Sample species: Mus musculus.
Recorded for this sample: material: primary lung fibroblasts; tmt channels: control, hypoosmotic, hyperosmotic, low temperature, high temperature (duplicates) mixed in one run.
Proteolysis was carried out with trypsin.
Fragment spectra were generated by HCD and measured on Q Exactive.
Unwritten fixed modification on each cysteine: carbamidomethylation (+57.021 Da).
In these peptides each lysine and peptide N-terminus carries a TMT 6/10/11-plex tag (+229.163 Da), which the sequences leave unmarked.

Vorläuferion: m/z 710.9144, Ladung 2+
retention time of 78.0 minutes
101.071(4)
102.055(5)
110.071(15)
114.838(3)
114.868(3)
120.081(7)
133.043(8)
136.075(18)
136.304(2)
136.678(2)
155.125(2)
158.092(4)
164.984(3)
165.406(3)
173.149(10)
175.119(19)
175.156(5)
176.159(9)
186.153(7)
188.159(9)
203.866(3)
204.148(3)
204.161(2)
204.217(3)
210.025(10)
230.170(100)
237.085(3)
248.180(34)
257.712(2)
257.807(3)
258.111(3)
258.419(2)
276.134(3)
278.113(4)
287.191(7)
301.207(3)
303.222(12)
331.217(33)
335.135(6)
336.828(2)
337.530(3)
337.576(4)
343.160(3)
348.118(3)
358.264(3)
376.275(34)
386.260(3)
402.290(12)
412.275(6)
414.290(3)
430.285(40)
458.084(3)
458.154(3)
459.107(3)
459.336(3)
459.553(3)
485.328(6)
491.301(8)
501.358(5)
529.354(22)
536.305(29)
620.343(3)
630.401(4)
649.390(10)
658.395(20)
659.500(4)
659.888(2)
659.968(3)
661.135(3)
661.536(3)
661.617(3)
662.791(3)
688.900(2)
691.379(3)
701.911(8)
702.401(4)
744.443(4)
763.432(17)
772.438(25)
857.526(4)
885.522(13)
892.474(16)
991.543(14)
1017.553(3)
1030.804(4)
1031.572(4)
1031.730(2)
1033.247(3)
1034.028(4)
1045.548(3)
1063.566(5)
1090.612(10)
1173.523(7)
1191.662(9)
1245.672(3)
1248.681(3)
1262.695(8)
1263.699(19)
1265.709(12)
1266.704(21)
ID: TVVENICK, probability 99%
Chemical formula: C56[13C]8H111N13[15N]2O18S
Share of listed intensity explained: 54%
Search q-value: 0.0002
Source protein: Nuclear pore complex protein Nup107 (Nup107, Q8BH74)
Location: 639-646
Taxon: Mus musculus
Observed mass: 1419.814 Da
Peak labels:
* 102.055 = immonium E
* 133.043 = immonium C(cam)
* 230.170 = whole tag
* 303.222 = a1
* 331.217 = b1
* 343.160 = int(VEN)
* 358.264 = y1-H2O
* 376.275 = y1
* 402.290 = a2
* 412.275 = b2-H2O
* 430.285 = b2
* 501.358 = a3
* 529.354 = b3
* 536.305 = y2
* 630.401 = a4
* 649.390 = y3
* 658.395 = b4
* 701.911 = p-H2O++
* 702.401 = p-NH3++
* 744.443 = a5
* 763.432 = y4
* 772.438 = b5
* 857.526 = a6
* 885.522 = b6
* 892.474 = y5
* 991.543 = y6
* 1017.553 = a7
* 1045.548 = b7
* 1090.612 = y7